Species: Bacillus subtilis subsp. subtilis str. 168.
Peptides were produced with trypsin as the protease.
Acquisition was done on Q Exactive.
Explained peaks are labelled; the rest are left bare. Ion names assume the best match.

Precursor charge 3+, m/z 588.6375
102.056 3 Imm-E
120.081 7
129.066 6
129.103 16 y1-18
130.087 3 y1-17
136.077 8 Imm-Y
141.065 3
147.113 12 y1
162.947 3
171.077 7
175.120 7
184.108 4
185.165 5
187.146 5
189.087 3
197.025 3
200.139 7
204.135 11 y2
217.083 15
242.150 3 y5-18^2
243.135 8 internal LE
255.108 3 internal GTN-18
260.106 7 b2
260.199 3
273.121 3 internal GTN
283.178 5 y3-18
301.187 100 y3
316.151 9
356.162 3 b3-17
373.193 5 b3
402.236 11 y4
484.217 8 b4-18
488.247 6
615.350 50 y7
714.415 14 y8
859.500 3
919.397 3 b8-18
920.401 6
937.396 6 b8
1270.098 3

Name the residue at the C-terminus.
Lysine, K.

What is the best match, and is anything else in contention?
QMLEYGTNIVGGVTPGK
Probability: 99%

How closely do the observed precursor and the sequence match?
theoretical_mz=588.6381; error=-1.0 ppm.